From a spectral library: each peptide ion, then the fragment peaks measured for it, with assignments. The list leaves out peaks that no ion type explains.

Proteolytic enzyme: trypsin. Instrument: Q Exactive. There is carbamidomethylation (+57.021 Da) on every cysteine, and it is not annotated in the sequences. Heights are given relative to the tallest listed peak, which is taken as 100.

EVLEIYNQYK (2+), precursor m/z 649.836
<peaks>
> 101.070 , 24 Imm-Q
> 102.056 , 19 a1+
> 129.103 , 14 y1-H2O+
> 130.086 , 10 y1-NH3+
> 136.076 , 27 Imm-Y
> 147.113 , 14 y1+
> 201.123 , 100 a2+
> 211.108 , 10 b2-H2O+
> 215.139 , 24 int. LE-CO
> 229.119 , 35 b2+
> 243.109 , 13 int. NQ
> 243.134 , 38 int. LE
> 249.160 , 6 int. IY-CO
> 277.154 , 5 int. IY
> 278.114 , 10 int. YN
> 292.130 , 2 int. QY
> 310.177 , 13 y2+
> 324.193 , 14 b3-H2O+
> 342.202 , 7 b3+
> 406.172 , 15 int. YNQ
> 420.223 , 8 y3-H2O+
> 421.212 , 14 y3-NH3+
> 438.234 , 7 y3+
> 471.244 , 3 b4+
> 519.256 , 6 int. IYNQ
> 535.250 , 9 y4-NH3+
> 552.277 , 15 y4+
> 698.310 , 4 y5-NH3+
> 715.341 , 38 y5+
> 828.423 , 27 y6+
> 939.449 , 9 y7-H2O+
> 957.461 , 18 y7+
> 1070.544 , 8 y8+
</peaks>
Confidence in the match: 99%

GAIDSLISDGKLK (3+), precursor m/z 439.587
<peaks>
> 101.069 , 52 a2+
> 129.066 , 20 b2+
> 129.103 , 100 y1-H2O+
> 130.087 , 11 y1-NH3+
> 147.113 , 16 y1+
> 242.077 , 3 int. SDG-H2O
> 242.150 , 4 b3+
> 242.186 , 5 y2-H2O+
> 260.088 , 3 int. SDG
> 260.197 , 16 y2+
> 298.140 , 52 int. IDS-H2O
> 299.209 , 5 int. GKL
> 301.150 , 8 int. DGK
> 316.151 , 27 int. IDS
> 357.179 , 3 b4+
> 388.184 , 21 int. SDGK
> 388.292 , 3 y3+
> 414.235 , 14 int. DGKL
> 426.198 , 3 b5-H2O+
> 444.209 , 5 b5+
> 445.315 , 33 y4+
> 520.280 , 9 b11-H2O++
> 560.344 , 38 y5+
> 629.361 , 9 y6-H2O+
> 647.373 , 96 y6+
> 742.442 , 6 y7-H2O+
> 760.458 , 30 y7+
</peaks>
Confidence in the match: 99%

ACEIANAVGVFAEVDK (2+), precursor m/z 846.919
<peaks>
> 120.081 , 27 Imm-F
> 129.102 , 13 y1-H2O+
> 130.086 , 7 y1-NH3+
> 133.043 , 9 Imm-C(cam)
> 147.113 , 17 y1+
> 186.088 , 13 int. AN
> 201.087 , 7 int. AE
> 204.080 , 27 a2+
> 215.139 , 15 int. EI-CO
> 219.113 , 10 int. FA
> 232.075 , 84 b2+
> 243.134 , 6 int. EI
> 257.125 , 15 int. ANA
> 262.140 , 37 y2+
> 290.081 , 32 int. CE
> 304.165 , 11 int. GVF
> 342.178 , 5 int. NAVG
> 348.155 , 9 int. FAE
> 361.118 , 100 b3+
> 361.207 , 24 y3+
> 403.164 , 16 int. CEI
> 472.245 , 4 y4-H2O+
> 474.201 , 18 b4+
> 490.251 , 17 y4+
> 561.288 , 32 y5+
> 642.247 , 5 b6-NH3+
> 708.356 , 48 y6+
> 807.418 , 7 y7+
> 864.451 , 46 y8+
> 963.510 , 34 y9+
> 1034.557 , 35 y10+
> 1219.622 , 35 y12+
</peaks>
Confidence in the match: 99%